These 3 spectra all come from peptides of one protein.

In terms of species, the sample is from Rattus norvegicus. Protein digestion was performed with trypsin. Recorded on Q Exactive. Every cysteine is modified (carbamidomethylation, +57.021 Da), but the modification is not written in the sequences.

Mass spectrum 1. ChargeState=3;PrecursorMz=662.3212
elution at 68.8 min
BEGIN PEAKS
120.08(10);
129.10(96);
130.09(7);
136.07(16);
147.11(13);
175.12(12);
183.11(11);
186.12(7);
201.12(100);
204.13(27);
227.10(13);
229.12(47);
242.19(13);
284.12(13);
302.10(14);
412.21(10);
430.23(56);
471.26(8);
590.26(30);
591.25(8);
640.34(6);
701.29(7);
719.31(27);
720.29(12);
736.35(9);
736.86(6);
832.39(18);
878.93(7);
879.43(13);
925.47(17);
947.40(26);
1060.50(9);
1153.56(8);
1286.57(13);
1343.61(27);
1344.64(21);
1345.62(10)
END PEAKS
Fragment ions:
147.11  y1
204.13  y2
430.23  y4
590.26  y5
719.31  y6
832.39  y7
947.40  y8
1060.50  y9
1286.57  y11
1343.61  y12
736.35  y13++
878.93  y16++
229.12  b2
925.47  b9
1153.56  b11
129.10  y1-H2O
130.09  y1-NH3
186.12  y2-H2O
412.21  y4-H2O
701.29  y6-H2O
201.12  a2
227.10  internal PE
242.19  internal LK
284.12  internal GPE
302.10  internal EGD
Best match: VEGDLKGPEIDIECPEGK
Assignment confidence: secure

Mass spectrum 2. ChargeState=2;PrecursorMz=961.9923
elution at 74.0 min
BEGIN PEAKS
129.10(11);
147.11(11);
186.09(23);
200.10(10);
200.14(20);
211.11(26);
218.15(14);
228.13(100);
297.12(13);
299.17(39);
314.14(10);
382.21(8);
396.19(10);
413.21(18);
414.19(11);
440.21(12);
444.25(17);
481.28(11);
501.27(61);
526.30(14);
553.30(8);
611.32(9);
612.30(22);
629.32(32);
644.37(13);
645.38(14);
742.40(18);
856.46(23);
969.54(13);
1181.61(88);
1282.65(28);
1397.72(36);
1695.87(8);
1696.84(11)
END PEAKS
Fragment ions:
147.11  y1
218.15  y2
444.25  y4
501.27  y5
629.32  y6
742.40  y7
856.46  y8
969.54  y9
1181.61  y11
1282.65  y12
1397.72  y13
1695.87  y16
228.13  b2
299.17  b3
413.21  b4
526.30  b5
129.10  y1-H2O
611.32  y6-H2O
612.30  y6-NH3
211.11  b2-NH3
396.19  b4-NH3
200.14  a2
186.09  internal AN
200.10  internal QA
440.21  internal PDIN
553.30  internal PDINI
Best match: VQANLDTPDINIQGPEAK
Assignment confidence: secure

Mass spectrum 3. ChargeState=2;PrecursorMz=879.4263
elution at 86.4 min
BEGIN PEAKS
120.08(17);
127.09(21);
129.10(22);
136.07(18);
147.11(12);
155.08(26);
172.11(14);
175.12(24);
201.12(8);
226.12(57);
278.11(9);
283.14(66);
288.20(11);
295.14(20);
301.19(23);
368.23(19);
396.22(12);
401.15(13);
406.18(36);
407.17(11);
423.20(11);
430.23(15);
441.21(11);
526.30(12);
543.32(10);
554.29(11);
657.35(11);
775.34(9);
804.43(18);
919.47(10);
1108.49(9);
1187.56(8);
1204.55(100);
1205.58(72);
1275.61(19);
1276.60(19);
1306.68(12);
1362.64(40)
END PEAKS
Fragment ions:
147.11  y1
301.19  y3
430.23  y4
543.32  y5
657.35  y6
804.43  y7
1204.55  y11
1275.61  y12
1362.64  y13
155.08  b2
283.14  b3
396.22  b4
554.29  b6
129.10  y1-H2O
526.30  y5-NH3
1187.56  y11-NH3
127.09  a2
368.23  a4
201.12  internal IS
226.12  internal PQ
120.08  imm(F)
Best match: GPQISAPGMDFNLEGPK
Assignment confidence: secure

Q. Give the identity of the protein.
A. AHNAK nucleoprotein (Ahnak, A0ABK0LFP9).